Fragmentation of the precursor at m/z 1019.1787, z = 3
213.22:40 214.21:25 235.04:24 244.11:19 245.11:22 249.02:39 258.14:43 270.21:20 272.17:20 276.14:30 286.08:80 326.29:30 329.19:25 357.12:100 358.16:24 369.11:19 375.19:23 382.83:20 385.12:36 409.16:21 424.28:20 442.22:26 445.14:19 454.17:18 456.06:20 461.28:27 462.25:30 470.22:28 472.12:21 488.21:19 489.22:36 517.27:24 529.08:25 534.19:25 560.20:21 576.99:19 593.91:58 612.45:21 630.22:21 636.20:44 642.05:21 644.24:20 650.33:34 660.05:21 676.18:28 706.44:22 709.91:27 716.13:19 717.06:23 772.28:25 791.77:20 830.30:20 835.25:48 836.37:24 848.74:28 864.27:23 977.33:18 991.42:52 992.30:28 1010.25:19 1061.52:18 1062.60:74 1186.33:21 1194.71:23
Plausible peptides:
1. GIDAIISGHQHGLFPSAEYAGVAQFNVEK, 0.99
Formula: C138H207N37O42; Protein: Trifunctional nucleotide phosphoesterase protein YfkN (yfkN, O34313); Protein positions: 274-302; Taxon: Bacillus subtilis; Observed mass: 3054.514 Da; Order not fixed by the main ion series: G1-D3, I6-H9, Q10-G12, F14-P15, S16-Y19, E28-K29
Ions assigned:
mz,ion
245.11,y4 2+
258.14,a3
276.14,y2
286.08,b3
357.12,b4
375.19,y3
382.83,y6 2+
442.22,a5
470.22,b5
489.22,y4
593.91,b12 2+
636.20,y5
650.33,b13 2+
772.28,b15 2+
835.25,y7
836.37,y7 isotope
864.27,b9
991.42,y9
992.30,y9 isotope
1061.52,b21 2+
1062.60,y10

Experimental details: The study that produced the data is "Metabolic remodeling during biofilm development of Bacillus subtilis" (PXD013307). Sample species: Bacillus subtilis subsp. subtilis NCIB 3610 = ATCC 6051 = DSM 10. Experimental condition: strain: NCIB 3610; material: pellicle biofilm cells; time: 28 h. The proteins underwent trypsin digestion. Fragmentation technique: HCD. Fragment masses are of low resolution, good to about 0.5 m/z.